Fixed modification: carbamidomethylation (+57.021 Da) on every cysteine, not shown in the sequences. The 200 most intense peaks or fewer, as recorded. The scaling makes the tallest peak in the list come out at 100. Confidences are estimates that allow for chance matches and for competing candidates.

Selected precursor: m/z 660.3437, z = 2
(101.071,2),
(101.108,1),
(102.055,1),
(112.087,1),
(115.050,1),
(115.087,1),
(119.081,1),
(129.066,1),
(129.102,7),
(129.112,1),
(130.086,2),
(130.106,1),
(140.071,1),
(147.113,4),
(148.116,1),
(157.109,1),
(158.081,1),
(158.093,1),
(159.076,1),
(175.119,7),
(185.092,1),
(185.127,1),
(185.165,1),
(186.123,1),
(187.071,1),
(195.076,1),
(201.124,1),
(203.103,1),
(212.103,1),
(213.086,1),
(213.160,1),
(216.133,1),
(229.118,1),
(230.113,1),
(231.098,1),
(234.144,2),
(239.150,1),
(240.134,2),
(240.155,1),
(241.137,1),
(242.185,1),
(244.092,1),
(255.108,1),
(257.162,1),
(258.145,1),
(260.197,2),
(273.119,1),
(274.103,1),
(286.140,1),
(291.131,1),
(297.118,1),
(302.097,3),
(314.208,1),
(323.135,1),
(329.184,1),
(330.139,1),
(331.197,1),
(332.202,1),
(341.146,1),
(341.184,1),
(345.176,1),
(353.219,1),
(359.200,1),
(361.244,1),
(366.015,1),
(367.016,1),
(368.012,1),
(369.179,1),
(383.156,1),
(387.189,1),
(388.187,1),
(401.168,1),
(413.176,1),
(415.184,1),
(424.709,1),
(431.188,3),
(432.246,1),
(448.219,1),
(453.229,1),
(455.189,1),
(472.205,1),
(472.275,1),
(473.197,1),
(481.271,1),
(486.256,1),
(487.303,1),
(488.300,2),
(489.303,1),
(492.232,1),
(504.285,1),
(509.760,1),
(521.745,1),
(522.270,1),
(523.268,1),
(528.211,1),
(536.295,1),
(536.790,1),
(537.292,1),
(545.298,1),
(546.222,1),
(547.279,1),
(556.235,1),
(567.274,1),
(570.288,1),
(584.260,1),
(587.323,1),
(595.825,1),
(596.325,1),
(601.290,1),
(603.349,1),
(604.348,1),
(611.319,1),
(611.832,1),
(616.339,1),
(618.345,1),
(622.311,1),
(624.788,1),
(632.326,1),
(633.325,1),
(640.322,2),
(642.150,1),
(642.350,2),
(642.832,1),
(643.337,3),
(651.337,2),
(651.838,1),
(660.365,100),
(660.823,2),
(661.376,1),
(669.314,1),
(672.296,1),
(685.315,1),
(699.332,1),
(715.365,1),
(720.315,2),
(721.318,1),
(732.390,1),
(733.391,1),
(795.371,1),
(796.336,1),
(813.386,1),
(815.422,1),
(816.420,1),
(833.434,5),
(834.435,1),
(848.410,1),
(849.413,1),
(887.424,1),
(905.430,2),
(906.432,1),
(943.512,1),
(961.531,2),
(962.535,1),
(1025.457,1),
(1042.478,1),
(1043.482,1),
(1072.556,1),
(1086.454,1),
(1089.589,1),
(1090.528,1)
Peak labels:
y1 +K: 147.113
y2 +I: 260.197
y3 +T: 361.244
y5 +NQ: 603.349
y6 +E: 732.390
y7 +T: 833.434
y8 +K: 961.531
y8^2: 481.271
y9 +Q: 1089.589
y9^2: 545.298
y10^2 +T: 595.825
b2 +ET: 231.098
y1-18: 129.102
y1-17: 130.086
y2-18: 242.185
y4-17: 472.275
y6-17: 715.365
y7-18: 815.422
y8-18: 943.512
y9-17: 1072.556
y9-18^2: 536.295
y9-17^2: 536.790
b2-18: 213.086
b3-18: 341.146
b5-18: 570.288
b5-17^2: 286.140
b6-18: 699.332
b9-18: 1042.478
b9-18^2: 521.745
a1: 102.055
a2: 203.103
parent-18^2: 651.337
internal TENQ: 473.197
immonium Q: 101.071
immonium K: 101.108
y1-18 iso1: 130.106
y1 iso1: 148.116
y9-17^2 iso1: 537.292
y10^2 iso1: 596.325
y5 iso1: 604.348
parent-18^2 iso1: 651.838
y6 iso1: 733.391
y7-18 iso1: 816.420
y7 iso1: 834.435
y8 iso1: 962.535
b9-18 iso1: 1043.482
Peptide: ETQKTENQTIK 99%
PTMs: none | Elemental formula: C54H94N16O22 | Precursor mass error: -0.0 ppm | Bond coverage: 9 of 10 | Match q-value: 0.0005
Further peaks fit a co-eluting peptide: ADDLGKGGNEESK, charge 2, m/z 660.31; its peaks: b2 187.071, y2 234.144, b3 302.097, b4 415.184, b5 472.205, y4 492.232, y7 720.315, y8 848.410, y9 905.430

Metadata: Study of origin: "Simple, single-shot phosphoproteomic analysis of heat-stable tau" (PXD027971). Organisms in this study: Macaca mulatta and Rattus norvegicus. Sample details: material: dorsolateral prefrontal cortex; time: 19.5 years of age; age group: aged, low tau phosphorylation; extract: heat-stable fraction, total lysate (unenriched). The proteins were cleaved with trypsin. Acquired on Q Exactive.